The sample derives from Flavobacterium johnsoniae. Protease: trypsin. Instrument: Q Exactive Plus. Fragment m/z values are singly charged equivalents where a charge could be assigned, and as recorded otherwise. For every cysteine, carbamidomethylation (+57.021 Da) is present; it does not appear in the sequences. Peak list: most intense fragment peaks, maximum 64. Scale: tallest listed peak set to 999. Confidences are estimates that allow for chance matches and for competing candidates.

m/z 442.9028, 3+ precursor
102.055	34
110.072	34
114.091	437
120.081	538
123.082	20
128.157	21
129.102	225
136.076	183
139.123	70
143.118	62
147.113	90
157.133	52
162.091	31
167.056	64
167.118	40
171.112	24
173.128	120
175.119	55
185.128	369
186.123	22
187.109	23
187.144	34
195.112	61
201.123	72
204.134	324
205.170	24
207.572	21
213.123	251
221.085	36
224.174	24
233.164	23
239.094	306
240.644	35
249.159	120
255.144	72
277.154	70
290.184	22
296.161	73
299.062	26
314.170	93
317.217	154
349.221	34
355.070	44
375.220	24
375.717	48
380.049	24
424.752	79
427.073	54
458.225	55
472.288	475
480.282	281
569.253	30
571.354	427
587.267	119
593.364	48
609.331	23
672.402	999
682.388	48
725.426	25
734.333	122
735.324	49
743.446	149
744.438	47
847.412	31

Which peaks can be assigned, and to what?
147.113: y1; 204.134: y2; 317.217: y3; 480.282: y4; 240.644: y4++; 593.364: y5; 458.225: b4; 587.267: b5; 734.333: b6; 847.412: b7; 129.102: y1-H2O; 186.123: y2-H2O; 187.109: y2-NH3; 569.253: b5-H2O; 102.055: immonium E; 120.081: immonium F; 136.076: immonium Y

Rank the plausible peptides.
KDVDEFIYIGK, very high, 99%

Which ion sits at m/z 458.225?
m/z 458.225 is assigned as b4, that is, the first 4 residues (KDVD), charge 1+.

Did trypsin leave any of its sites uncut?
Cleavage was missed after K1, for a total of 1.